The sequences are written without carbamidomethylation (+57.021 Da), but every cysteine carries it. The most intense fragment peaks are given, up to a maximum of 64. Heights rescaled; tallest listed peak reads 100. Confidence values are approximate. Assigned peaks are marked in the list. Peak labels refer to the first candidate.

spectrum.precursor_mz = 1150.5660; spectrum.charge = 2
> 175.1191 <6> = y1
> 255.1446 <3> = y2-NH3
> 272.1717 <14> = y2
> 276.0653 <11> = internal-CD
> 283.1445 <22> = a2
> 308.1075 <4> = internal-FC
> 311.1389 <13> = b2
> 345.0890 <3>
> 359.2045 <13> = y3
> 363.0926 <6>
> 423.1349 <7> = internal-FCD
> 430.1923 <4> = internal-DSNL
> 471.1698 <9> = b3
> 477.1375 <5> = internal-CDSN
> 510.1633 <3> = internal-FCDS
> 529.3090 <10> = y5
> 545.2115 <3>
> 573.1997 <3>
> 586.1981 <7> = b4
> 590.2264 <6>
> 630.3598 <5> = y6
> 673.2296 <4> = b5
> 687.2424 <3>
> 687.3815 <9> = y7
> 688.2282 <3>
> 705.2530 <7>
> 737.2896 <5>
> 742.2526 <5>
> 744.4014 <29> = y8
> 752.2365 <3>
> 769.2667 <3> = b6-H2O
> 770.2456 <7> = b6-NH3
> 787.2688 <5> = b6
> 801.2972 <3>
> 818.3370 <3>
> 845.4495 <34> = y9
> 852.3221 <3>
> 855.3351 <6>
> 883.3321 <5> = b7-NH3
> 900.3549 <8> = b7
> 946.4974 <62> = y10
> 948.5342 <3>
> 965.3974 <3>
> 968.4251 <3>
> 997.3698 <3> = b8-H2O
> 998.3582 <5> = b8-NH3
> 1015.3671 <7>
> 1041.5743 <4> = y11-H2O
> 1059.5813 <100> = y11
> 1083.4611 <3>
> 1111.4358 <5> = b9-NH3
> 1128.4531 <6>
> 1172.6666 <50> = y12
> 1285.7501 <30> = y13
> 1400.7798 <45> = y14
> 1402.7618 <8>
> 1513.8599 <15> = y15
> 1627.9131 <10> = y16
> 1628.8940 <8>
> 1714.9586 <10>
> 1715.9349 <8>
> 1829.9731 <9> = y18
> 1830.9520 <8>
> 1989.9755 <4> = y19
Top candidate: YFCDSNLDLILTTGGTGLSPR
ID confidence: secure
Elemental formula: C100H158N26O34S | Calculated monoisotopic mass: 2299.1154 Da | Precursor error: +0.9 ppm | Cleavages seen: 18 of 20 | Source protein: Gephyrin (BmGphn, A0A2Z6BY24) | Location: 58-78 | Taxon: Bombyx mori

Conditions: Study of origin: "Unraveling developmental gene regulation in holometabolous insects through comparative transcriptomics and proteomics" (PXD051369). The sample was sourced from Bombyx mori. Sample conditions: material: whole animal; time: egg, freshly laid (white); stage: egg. Digested with trypsin. The fragmentation method was HCD, and the measurements were made on Orbitrap Exploris 480.